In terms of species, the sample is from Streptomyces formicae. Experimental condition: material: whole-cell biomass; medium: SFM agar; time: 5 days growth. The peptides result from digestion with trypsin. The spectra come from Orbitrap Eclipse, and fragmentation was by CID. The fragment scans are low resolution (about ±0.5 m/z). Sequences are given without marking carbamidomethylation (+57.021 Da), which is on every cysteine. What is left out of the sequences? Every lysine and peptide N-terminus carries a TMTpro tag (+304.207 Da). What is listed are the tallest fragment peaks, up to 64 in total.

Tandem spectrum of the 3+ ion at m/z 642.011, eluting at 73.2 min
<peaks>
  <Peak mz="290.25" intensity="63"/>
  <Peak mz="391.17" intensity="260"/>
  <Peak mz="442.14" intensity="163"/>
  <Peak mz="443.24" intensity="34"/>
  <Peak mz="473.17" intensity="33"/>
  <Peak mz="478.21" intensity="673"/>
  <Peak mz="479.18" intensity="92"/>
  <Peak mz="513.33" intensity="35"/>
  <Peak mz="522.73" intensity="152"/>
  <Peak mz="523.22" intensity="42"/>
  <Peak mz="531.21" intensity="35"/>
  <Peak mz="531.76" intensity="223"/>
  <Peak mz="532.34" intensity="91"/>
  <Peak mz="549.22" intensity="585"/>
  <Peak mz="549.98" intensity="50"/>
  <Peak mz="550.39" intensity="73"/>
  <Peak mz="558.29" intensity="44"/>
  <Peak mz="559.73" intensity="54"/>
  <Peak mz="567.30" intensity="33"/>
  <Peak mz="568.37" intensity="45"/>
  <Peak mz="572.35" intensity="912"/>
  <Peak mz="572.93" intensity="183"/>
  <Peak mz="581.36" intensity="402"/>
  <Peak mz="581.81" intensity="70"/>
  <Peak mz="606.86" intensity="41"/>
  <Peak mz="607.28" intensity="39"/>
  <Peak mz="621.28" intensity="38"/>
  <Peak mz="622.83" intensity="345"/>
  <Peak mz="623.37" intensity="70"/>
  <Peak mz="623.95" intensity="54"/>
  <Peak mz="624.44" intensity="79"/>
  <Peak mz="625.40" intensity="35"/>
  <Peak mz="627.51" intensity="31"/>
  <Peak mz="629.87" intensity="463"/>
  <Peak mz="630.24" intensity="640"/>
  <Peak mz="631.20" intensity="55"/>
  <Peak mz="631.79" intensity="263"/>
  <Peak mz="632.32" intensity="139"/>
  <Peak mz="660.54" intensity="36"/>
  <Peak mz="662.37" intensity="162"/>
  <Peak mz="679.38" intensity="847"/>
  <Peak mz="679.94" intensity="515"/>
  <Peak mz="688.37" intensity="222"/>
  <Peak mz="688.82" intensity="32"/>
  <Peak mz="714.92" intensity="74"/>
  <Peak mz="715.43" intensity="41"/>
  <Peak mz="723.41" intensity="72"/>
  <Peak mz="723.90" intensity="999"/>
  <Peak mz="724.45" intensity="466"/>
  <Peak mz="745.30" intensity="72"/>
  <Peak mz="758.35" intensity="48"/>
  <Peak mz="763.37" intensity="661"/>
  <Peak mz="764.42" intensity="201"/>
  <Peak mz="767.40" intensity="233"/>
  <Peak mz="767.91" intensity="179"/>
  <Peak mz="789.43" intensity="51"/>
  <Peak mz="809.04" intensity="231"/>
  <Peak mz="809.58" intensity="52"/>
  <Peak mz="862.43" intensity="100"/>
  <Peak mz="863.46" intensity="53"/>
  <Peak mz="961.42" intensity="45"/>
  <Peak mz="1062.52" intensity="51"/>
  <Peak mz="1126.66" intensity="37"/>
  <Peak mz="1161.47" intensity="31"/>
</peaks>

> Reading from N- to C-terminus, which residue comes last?
Arginine, R.

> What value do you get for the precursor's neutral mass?
Taking the proton mass 1.00728 off the m/z and then multiplying by 3 gives 1923.011 Da.

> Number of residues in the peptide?
The peptide is 15 residues long.

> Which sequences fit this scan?
IEIEGDTVTLASTDR
Confidence: confident, 99%

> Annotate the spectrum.
290.25 = y2 | 391.17 = y3 | 478.21 = y4 | 549.22 = y5 | 662.37 = y6 | 763.37 = y7 | 862.43 = y8 | 568.37 = y11++ | 660.54 = b3 | 789.43 = b4 | 961.42 = b6 | 1062.52 = b7 | 531.76 = b7++ | 1161.47 = b8 | 581.36 = b8++ | 631.79 = b9++ | 688.37 = b10++ | 723.90 = b11++ | 767.40 = b12++ | 522.73 = b7-H2O++ | 572.35 = b8-H2O++ | 622.83 = b9-H2O++ | 679.38 = b10-H2O++ | 714.92 = b11-H2O++ | 809.04 = b13-H2O++ | 479.18 = y4 isotope | 764.42 = y7 isotope | 863.46 = y8 isotope